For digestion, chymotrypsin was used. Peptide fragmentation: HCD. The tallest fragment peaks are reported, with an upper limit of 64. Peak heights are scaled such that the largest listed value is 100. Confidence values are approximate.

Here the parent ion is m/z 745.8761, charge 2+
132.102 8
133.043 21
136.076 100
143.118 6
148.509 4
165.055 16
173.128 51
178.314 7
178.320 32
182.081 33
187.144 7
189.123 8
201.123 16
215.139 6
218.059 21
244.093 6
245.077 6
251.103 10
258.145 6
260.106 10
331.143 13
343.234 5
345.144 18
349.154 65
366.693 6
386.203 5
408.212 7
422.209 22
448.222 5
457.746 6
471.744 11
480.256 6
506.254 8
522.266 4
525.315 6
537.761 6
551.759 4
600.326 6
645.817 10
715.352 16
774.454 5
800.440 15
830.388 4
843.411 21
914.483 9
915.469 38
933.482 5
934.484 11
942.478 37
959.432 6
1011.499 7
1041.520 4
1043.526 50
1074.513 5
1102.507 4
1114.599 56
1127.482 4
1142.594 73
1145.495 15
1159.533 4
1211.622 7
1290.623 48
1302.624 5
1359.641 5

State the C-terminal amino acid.
L/I, leucine or isoleucine.

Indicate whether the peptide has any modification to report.
Yes. To report: carbamidomethylation on C11.

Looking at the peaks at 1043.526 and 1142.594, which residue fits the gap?
The peaks are 99.068 apart, matching valine (V) with residue mass 99.068.

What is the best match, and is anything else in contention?
  SLPARFQDQVC(+57.02)GL	high, 99%

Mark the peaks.
mz,ion
132.102,y1
133.043,C(cam) immonium
173.128,a2
189.123,y2
201.123,b2
331.143,y3-H2O
349.154,y3
448.222,y4
522.266,b9^2
525.315,b5
600.326,int(PARFQ)
645.817,y11^2
715.352,int(PARFQD)
800.440,b7
915.469,b8
1043.526,b9
1114.599,a10
1142.594,b10
1290.623,y11
1302.624,b11
1359.641,b12
Looks chimeric with: ISGLQSEDEADYY, charge 2, m/z 745.32; its peaks: y1 182.081, b3 258.145, y2 345.144, b8 830.388, b9 959.432, b11 1145.495